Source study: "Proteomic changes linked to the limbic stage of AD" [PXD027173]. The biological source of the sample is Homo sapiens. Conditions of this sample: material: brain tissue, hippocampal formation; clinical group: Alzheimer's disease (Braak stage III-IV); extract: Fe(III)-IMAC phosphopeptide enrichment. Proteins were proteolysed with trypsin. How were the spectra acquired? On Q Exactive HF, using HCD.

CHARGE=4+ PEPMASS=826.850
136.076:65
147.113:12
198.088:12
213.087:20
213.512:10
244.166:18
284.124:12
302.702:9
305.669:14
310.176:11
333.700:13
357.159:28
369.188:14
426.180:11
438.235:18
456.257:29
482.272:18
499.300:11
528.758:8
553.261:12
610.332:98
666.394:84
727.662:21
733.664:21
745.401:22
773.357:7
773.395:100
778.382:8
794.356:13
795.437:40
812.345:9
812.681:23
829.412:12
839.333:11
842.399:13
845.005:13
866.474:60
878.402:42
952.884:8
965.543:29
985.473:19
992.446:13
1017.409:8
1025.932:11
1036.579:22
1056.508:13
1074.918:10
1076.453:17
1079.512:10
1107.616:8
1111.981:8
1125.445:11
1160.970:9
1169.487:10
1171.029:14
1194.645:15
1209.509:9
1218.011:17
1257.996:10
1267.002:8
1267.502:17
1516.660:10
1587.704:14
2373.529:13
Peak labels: 773.395 b6, 610.332 b5, 136.076 immonium Y, 745.401 a6, 985.473 b8, 438.235 y4, 482.272 b4, 305.669 b5++, 369.188 b3, 1056.508 b9, 147.113 y1, 284.124 internal-PDA, 310.176 y2, 1257.996 y22-NH3++, 1516.660 b13, 528.758 b9++
Interpretation: RPDIQYPDATDEDITSHMES[Phospho]EELNGAYK
Confidence: low, 45%
Next best: RPDIQYPDATDEDITS[Phospho]HMESEELNGAYK, very low, 30%; RPDIQYPDATDEDIT[Phospho]SHMESEELNGAYK, very low, 15%
Localization is not certain.
Taxon: Homo sapiens